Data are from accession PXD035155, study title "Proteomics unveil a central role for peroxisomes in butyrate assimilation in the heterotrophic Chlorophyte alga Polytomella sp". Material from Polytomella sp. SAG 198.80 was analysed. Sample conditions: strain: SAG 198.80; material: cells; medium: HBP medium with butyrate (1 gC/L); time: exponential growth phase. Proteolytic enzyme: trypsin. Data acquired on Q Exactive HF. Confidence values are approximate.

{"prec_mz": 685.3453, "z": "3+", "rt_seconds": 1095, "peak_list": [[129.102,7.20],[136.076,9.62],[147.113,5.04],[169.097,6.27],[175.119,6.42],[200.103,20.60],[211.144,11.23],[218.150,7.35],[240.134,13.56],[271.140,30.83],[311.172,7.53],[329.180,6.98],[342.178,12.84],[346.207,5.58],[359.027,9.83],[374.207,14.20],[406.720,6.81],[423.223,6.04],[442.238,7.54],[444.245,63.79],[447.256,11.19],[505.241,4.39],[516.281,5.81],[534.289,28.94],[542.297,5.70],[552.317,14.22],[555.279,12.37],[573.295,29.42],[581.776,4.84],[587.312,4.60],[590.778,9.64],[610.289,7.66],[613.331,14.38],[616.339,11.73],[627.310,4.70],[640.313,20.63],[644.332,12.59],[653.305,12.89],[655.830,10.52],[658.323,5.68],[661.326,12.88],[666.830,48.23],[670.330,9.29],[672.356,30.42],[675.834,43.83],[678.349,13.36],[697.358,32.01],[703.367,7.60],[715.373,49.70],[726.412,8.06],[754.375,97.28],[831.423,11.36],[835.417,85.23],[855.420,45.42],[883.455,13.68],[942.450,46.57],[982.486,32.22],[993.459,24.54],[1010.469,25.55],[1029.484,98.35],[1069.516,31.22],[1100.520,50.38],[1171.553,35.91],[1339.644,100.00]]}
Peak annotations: 129.102 y1-H2O, 136.076 immonium Y, 147.113 y1, 169.097 int(AP), 200.103 b2, 211.144 int(PI), 218.150 y2, 240.134 int(AAP), 271.140 b3, 311.172 int(PAAA), 329.180 y3-NH3, 342.178 b4, 346.207 y3, 374.207 int(PIY), 447.256 y4, 516.281 y5-H2O, 534.289 y5, 542.297 int(PIYPA), 552.317 b6, 613.331 int(PIYPAA), 661.326 y14-H2O^2, 670.330 y14^2, 697.358 y6, 715.373 b7, 754.375 y7, 855.420 y8, 883.455 b9, 942.450 y9, 1029.484 y10, 1100.520 y11, 1171.553 y12, 1339.644 y14
Suggested sequence: AQAAPIYPAAASSTGYSTQAK (0.99)
Chemical formula: C90H140N24O31
Calculated monoisotopic mass: 2053.0116 Da
Intensity explained: 58%
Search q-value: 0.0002
Source protein: Mitochondrial ATP synthase subunit ASA6 (PPAR00522_LOCUS7081, E6PBK8)
Measured neutral mass: 2053.014 Da
Order not fixed by the main ion series: A1-Q2, P5-I6, P8-A9